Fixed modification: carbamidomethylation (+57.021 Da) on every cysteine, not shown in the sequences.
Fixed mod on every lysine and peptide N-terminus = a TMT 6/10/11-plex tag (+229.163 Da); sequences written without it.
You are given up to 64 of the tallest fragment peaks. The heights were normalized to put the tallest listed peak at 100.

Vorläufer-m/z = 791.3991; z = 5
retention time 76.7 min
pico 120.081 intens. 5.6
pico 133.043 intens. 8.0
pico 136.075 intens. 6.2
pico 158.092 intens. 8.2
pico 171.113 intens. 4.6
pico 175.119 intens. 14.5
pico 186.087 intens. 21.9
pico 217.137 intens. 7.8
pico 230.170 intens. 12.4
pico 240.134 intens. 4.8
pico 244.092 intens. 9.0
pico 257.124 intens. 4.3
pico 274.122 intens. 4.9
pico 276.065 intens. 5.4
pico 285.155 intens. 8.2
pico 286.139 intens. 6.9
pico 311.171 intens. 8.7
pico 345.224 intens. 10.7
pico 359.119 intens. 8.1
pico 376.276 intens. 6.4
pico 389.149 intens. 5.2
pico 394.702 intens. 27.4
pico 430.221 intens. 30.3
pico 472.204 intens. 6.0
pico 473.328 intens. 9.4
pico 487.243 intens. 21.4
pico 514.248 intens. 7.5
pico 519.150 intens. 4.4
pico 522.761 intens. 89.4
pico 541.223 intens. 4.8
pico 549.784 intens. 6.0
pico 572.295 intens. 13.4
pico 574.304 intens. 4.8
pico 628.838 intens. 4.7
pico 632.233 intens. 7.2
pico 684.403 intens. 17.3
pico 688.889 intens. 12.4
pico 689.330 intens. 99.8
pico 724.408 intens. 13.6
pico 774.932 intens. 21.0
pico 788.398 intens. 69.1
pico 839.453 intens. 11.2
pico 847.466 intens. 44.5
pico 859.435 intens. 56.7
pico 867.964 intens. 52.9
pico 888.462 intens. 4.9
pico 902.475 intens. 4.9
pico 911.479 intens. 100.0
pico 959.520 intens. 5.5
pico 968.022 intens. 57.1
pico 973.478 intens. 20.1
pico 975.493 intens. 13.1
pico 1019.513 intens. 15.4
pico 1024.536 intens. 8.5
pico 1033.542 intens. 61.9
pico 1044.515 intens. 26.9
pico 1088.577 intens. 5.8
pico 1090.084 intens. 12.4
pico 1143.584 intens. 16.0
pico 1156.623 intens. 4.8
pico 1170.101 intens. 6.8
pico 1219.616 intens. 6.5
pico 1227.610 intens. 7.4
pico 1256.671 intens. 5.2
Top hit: AEGSDVANAVLDGADCIMLSGETAKGDYPLEAVR
Certainty: 99%
Calculated monoisotopic mass: 3951.9600 Da
Bond coverage: 24 of 33
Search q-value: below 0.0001
Source protein: Pyruvate kinase PKM (Pkm, P52480)
Location: 343-376
What each peak is:
pico 120.081 intens. 5.6 (?)
pico 133.043 intens. 8.0 (imm. C(cam))
pico 136.075 intens. 6.2 (imm. Y)
pico 158.092 intens. 8.2 (y1-NH3)
pico 171.113 intens. 4.6 (internal VA)
pico 175.119 intens. 14.5 (y1)
pico 186.087 intens. 21.9 (internal AN)
pico 217.137 intens. 7.8 (?)
pico 230.170 intens. 12.4 (whole tag)
pico 240.134 intens. 4.8 (?)
pico 244.092 intens. 9.0 (internal DGA)
pico 257.124 intens. 4.3 (internal ANA)
pico 274.122 intens. 4.9 (internal CI)
pico 276.065 intens. 5.4 (internal DC)
pico 285.155 intens. 8.2 (internal VAN)
pico 286.139 intens. 6.9 (internal DVA)
pico 311.171 intens. 8.7 (?)
pico 345.224 intens. 10.7 (y3)
pico 359.119 intens. 8.1 (internal DGAD)
pico 376.276 intens. 6.4 (?)
pico 389.149 intens. 5.2 (internal DCI)
pico 394.702 intens. 27.4 (?)
pico 430.221 intens. 30.3 (?)
pico 472.204 intens. 6.0 (?)
pico 473.328 intens. 9.4 (?)
pico 487.243 intens. 21.4 (?)
pico 514.248 intens. 7.5 (?)
pico 519.150 intens. 4.4 (?)
pico 522.761 intens. 89.4 (?)
pico 541.223 intens. 4.8 (?)
pico 549.784 intens. 6.0 (?)
pico 572.295 intens. 13.4 (?)
pico 574.304 intens. 4.8 (b4)
pico 628.838 intens. 4.7 (?)
pico 632.233 intens. 7.2 (?)
pico 684.403 intens. 17.3 (y6)
pico 688.889 intens. 12.4 (y10(2+))
pico 689.330 intens. 99.8 (b5)
pico 724.408 intens. 13.6 (y11(2+))
pico 774.932 intens. 21.0 (y12(2+))
pico 788.398 intens. 69.1 (b6)
pico 839.453 intens. 11.2 (y13(2+))
pico 847.466 intens. 44.5 (y7)
pico 859.435 intens. 56.7 (b7)
pico 867.964 intens. 52.9 (y14(2+))
pico 888.462 intens. 4.9 (?)
pico 902.475 intens. 4.9 (y15-H2O(2+))
pico 911.479 intens. 100.0 (y15(2+))
pico 959.520 intens. 5.5 (?)
pico 968.022 intens. 57.1 (y16(2+))
pico 973.478 intens. 20.1 (b8)
pico 975.493 intens. 13.1 (?)
pico 1019.513 intens. 15.4 (y9)
pico 1024.536 intens. 8.5 (y17-H2O(2+))
pico 1033.542 intens. 61.9 (y17(2+))
pico 1044.515 intens. 26.9 (b9)
pico 1088.577 intens. 5.8 (?)
pico 1090.084 intens. 12.4 (y18(2+))
pico 1143.584 intens. 16.0 (b10)
pico 1156.623 intens. 4.8 (?)
pico 1170.101 intens. 6.8 (y19(2+))
pico 1219.616 intens. 6.5 (?)
pico 1227.610 intens. 7.4 (y20(2+))
pico 1256.671 intens. 5.2 (b11)

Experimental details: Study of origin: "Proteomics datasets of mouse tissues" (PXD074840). This one is from Mus musculus. Conditions of this sample: strain: C57BL/6N; sex: male and female mixed in TMT set. The protease here was trypsin. Recorded with HCD fragmentation (instrument: Orbitrap Exploris 240).